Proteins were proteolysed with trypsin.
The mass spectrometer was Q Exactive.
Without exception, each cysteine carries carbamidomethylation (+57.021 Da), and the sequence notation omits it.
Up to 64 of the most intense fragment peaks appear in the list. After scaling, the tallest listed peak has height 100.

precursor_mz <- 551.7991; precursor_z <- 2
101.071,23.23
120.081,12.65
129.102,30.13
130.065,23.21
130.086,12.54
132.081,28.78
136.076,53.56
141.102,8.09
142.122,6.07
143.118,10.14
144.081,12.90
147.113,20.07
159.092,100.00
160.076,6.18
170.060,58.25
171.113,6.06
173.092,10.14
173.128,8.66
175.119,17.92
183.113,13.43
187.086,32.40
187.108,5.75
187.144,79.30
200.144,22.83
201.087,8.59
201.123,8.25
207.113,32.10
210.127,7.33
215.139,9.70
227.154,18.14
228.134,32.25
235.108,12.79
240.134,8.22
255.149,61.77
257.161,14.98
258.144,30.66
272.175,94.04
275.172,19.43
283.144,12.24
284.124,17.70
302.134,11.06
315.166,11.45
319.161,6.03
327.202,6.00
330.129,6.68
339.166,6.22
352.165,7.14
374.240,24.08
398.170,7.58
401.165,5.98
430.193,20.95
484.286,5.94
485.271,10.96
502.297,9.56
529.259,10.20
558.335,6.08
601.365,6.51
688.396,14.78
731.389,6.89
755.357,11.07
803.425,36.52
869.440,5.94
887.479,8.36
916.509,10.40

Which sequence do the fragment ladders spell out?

The neutral mass calculated from the precursor m/z 551.7991 and charge 2+ is 1101.584 Da.

The y ladder begins at 19.018 (water plus a proton) and is read from the C-terminus:
y1 147.113: +128.095 = K
y2 275.172: +128.059 = Q
y3 374.240: +99.068 = V
y4 502.297: +128.057 = Q
y5 601.365: +99.068 = V
y6 688.396: +87.031 = S
y7 803.425: +115.029 = D
y8 916.509: +113.084 = L/I
Step from the final y ion to the whole peptide (MH+): 186.08 = W

WIDSVQVQK, calculated mass 1101.582 Da, is the peptide that was matched. Telling L from I takes more than these masses.

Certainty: almost certain, 99%
Identified fragments:
mz,ion
101.071,Q immonium
129.102,y1-18
130.086,y1-17
147.113,y1
159.092,W immonium
257.161,y2-18
258.144,y2-17
272.175,a2
275.172,y2
284.124,internal-DSV-18
302.134,internal-DSV
315.166,internal-SVQ
327.202,internal-VQV
374.240,y3
430.193,internal-DSVQ
484.286,y4-18
485.271,y4-17
502.297,y4
601.365,y5
688.396,y6
803.425,y7
916.509,y8